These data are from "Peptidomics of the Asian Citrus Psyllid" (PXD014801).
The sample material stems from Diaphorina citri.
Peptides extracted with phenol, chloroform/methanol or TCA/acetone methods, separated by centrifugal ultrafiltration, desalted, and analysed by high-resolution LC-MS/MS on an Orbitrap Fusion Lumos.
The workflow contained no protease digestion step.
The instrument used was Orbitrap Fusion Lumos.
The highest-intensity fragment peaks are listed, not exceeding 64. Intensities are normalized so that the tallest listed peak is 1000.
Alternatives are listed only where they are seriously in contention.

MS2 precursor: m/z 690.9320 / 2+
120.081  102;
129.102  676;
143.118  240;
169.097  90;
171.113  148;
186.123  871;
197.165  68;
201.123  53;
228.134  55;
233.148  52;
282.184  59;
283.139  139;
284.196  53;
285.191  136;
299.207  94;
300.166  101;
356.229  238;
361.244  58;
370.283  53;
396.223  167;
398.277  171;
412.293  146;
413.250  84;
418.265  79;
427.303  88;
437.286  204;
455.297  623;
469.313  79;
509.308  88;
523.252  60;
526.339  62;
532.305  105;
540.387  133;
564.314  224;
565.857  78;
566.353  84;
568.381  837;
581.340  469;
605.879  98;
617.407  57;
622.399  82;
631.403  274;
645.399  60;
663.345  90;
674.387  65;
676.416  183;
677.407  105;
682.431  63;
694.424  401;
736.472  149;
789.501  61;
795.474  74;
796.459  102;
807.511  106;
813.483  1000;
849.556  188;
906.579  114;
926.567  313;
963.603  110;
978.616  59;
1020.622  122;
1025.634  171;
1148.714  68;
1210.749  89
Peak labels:
m/z 813.483: y8
m/z 186.123: int GK
m/z 568.381: b6
m/z 455.297: b5
m/z 581.340: int PALNGK
m/z 926.567: y9
m/z 631.403: b13^2
m/z 143.118: a2
m/z 356.229: b4
m/z 437.286: b5-H2O
m/z 849.556: b9
m/z 398.277: int GKVI
m/z 1025.634: y10
m/z 396.223: int PALN
m/z 736.472: b8
m/z 171.113: b2
m/z 285.191: int VGK
m/z 540.387: a6
m/z 1020.622: b11
m/z 963.603: b10
m/z 532.305: y5
m/z 796.459: y8-NH3
m/z 300.166: int NGK
m/z 605.879: y12^2
m/z 299.207: int GKL
m/z 169.097: int PA
m/z 1210.749: y12
m/z 427.303: a5
m/z 413.250: int LNGK
m/z 566.353: b12-NH3^2
m/z 622.399: b13-H2O^2
m/z 418.265: y4
m/z 565.857: b12-H2O^2
m/z 795.474: y8-H2O
m/z 1148.714: b12
m/z 645.399: y6
m/z 361.244: y3
m/z 228.134: b3
m/z 233.148: y2
Top hit: AVGKVIPALNGKLT
Confidence in the match: 99%
Modifications: none
Calculated mass: 1379.8500 Da
Intensity explained: 72%
Backbone bonds with an ion: 11 of 13
Protein: Glyceraldehyde-3-phosphate dehydrogenase (LOC103516640, A0A1S4EKC4)
Location: 213-226
Organism: Diaphorina citri
Neutral mass: 1379.849 Da
Stretches of unproven order: A1-V2, P7-A8